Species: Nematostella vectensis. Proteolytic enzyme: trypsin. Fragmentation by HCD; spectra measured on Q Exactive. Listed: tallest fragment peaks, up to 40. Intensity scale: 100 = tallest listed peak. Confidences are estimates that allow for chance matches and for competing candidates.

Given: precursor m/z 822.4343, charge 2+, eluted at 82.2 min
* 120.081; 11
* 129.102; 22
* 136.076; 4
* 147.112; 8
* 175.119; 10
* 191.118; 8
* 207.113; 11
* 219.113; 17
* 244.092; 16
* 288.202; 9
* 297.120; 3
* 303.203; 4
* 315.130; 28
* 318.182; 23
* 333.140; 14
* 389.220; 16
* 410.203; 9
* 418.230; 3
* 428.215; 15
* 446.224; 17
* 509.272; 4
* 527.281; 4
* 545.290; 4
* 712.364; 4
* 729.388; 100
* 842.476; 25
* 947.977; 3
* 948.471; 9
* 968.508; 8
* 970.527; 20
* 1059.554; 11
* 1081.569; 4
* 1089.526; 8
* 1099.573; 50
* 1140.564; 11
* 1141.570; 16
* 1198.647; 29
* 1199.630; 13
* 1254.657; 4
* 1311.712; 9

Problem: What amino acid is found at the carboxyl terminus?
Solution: Residue: arginine (R).

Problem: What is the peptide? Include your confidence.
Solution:
  SSSALVEQLPAGSELR 0.99

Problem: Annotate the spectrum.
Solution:
m/z 175.119: y1
m/z 244.092: b3-H2O
m/z 288.202: y2
m/z 315.130: b4-H2O
m/z 333.140: b4
m/z 418.230: a5
m/z 428.215: b5-H2O
m/z 446.224: b5
m/z 527.281: b6-H2O
m/z 545.290: b6
m/z 712.364: y7-NH3
m/z 729.388: y7
m/z 842.476: y8
m/z 970.527: y9
m/z 1081.569: y10-H2O
m/z 1099.573: y10
m/z 1198.647: y11
m/z 1311.712: y12